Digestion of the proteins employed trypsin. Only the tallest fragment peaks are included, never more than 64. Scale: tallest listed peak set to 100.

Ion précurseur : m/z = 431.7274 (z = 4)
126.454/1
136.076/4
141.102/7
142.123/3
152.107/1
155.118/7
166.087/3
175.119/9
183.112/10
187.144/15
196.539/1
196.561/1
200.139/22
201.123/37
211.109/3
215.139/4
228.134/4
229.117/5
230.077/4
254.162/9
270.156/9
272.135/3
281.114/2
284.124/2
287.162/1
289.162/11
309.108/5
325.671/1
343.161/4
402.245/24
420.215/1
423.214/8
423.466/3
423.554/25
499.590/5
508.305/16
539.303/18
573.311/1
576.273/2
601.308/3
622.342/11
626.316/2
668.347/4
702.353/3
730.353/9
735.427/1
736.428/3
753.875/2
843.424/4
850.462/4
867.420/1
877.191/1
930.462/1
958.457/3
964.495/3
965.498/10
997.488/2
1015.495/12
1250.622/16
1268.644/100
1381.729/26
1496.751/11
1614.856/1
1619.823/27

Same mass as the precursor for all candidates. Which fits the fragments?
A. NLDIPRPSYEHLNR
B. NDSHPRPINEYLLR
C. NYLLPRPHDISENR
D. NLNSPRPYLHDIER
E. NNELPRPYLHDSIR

Selected: A, NLDIPRPSYEHLNR.

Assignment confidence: 99%
Explained peaks: 1268.64: y10 | 201.12: int(LD-CO) | 1381.73: y11 | 423.55: y10(3+) | 402.25: y3 | 200.14: a2 | 539.30: y4 | 1015.50: y8 | 1496.75: y12 | 289.16: y2 | 254.16: int(PR) | 270.16: y4(2+) | 730.35: int(PRPSYE) | 175.12: y1 | 499.59: y12(3+) | 229.12: int(LD) | 668.35: y5 | 343.16: b3 | 228.13: b2 | 136.08: imm(Y) | 601.31: int(PRPSY) | 272.14: y2-NH3 | 211.11: b2-NH3 | 626.32: y10-NH3(2+) | 997.49: y8-H2O | 325.67: y5-H2O(2+)